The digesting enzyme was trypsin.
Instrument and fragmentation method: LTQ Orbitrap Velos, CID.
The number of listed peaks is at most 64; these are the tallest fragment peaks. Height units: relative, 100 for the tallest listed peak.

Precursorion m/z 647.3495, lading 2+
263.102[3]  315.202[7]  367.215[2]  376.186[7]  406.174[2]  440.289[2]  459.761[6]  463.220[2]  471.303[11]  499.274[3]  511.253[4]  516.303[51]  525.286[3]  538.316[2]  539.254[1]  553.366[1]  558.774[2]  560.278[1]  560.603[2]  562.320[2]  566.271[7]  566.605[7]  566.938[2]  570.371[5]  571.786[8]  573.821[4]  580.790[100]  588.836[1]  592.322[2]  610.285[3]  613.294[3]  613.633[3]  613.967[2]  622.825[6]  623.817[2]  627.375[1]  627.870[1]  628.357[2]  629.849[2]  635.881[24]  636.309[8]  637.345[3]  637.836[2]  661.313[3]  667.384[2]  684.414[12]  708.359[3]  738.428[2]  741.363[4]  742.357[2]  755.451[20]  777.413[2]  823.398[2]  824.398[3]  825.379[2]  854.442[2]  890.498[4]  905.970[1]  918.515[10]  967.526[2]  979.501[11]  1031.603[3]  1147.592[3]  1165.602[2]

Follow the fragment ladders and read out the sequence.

The 2+ precursor ion, m/z 647.3495, has neutral mass 1292.684 Da.

y series from the C-terminal end, starting value H2O + H+ (19.018):
y? 315.202: +296.184 = residues left unassigned
y? 471.303: +156.101 = R
y? 570.371: +99.068 = V
y? 684.414: +114.043 = N
y? 755.451: +71.037 = A
y? 918.515: +163.064 = Y
y? 1031.603: +113.088 = L/I
Delta mass, final y ion to intact peptide (MH+): 262.09 = possibly D + F, or M + M (order not shown)

b series, read from the N-terminus, beginning at a proton (1.007):
b2 263.102: +262.095 = possibly D + F, or M + M (order not shown)
b3 376.186: +113.084 = L/I
b4 539.254: +163.068 = Y
b5 610.285: +71.031 = A
b7 823.398: +213.113 = possibly G + R, or N + V (order not shown)
b8 979.501: +156.103 = R
b10 1147.592: +168.091 = possibly A + P (order not shown)
Interval from the last b ion to the full peptide (MH+ less H2O): 128.09 = K

Reading, N- to C-terminus: [262.095]LYANVR[168.091]K (unresolved stretches are given as masses). I and L are not distinguished.

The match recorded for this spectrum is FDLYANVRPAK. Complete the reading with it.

The gap of 262.095 is FD, calculated 262.095.
The gap of 168.091 is PA, calculated 168.090.
Whole peptide: calculated 1292.688 Da, measured 1292.684.

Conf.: firm, 99%
Fragment ions: 263.102 b2; 315.202 y3; 376.186 b3; 459.761 y8^2+; 463.220 internal DLYA; 471.303 y4; 511.253 a4; 516.303 y9^2+; 539.254 b4; 570.371 y5; 573.821 y10^2+; 610.285 b5; 667.384 y6-NH3; 684.414 y6; 738.428 y7-NH3; 755.451 y7; 823.398 b7; 918.515 y8; 979.501 b8; 1031.603 y9; 1147.592 b10